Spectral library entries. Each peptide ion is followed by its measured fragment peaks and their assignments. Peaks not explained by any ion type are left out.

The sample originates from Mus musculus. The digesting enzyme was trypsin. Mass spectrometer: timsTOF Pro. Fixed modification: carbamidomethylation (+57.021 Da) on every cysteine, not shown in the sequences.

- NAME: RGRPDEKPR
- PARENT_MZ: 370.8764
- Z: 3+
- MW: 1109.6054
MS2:
272.170	85 y(2)+
311.184	54 internal GRP
353.207	140 b(3)-NH3+
400.269	45 y(3)+
477.761	256 y(8)++
511.300	61 y(4)-H2O+
512.280	102 y(4)-NH3+
529.308	238 y(4)+
565.286	222 b(5)-NH3+
582.309	241 b(5)+
627.308	60 y(5)-NH3+
644.337	61 y(5)+
694.333	66 b(6)-NH3+
711.350	96 b(6)+
741.386	235 y(6)+
839.450	104 b(7)+
937.480	113 y(8)-NH3+
1110.612	999 parent+
P(correct): 0.99

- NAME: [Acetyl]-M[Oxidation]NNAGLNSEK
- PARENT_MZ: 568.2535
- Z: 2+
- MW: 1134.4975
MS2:
258.148	47 y(2)-H2O+
356.193	44 internal NAGL
363.186	241 y(3)+
418.138	110 b(3)+
460.207	168 y(4)-NH3+
477.231	367 y(4)+
489.177	181 b(4)+
529.172	53 b(5)-NH3+
536.254	318 parent-CH4SO++
573.286	62 y(5)-NH3+
590.311	268 y(5)+
630.314	118 y(6)-NH3+
647.334	999 y(6)+
718.376	939 y(7)+
815.385	129 y(8)-NH3+
832.413	396 y(8)+
928.463	54 y(9)-H2O+
929.429	467 y(9)-NH3+
946.460	926 y(9)+
P(correct): 0.99

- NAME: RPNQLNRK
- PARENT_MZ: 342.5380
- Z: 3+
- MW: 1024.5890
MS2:
286.188	66 y(2)-NH3+
340.206	162 a(3)+
350.191	90 b(3)-H2O+
368.204	524 b(3)+
399.249	96 y(3)-H2O+
400.231	368 y(3)-NH3+
417.256	999 y(3)+
468.267	390 a(4)+
479.235	407 b(4)-NH3+
496.263	541 b(4)+
530.337	866 y(4)+
641.373	548 y(5)-NH3+
658.397	150 y(5)+
723.390	81 b(6)+
755.417	165 y(6)-NH3+
772.440	129 y(6)+
869.496	171 y(7)+
P(correct): 0.99

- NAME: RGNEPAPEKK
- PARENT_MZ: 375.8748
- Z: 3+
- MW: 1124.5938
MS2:
275.209	76 y(2)+
300.179	50 a(3)+
311.148	27 b(3)-NH3+
328.173	207 b(3)+
355.198	69 internal PEK
386.240	64 y(3)-H2O+
395.192	19 internal EPAP
404.250	67 y(3)+
426.234	15 internal APEK
429.220	489 a(4)+
457.215	999 b(4)+
483.294	26 y(4)-H2O+
501.303	593 y(4)+
554.269	22 b(5)+
554.330	27 y(5)-H2O+
572.340	188 y(5)+
597.310	132 a(6)+
607.300	12 b(6)-H2O+
625.307	86 b(6)+
669.394	126 y(6)+
P(correct): 0.99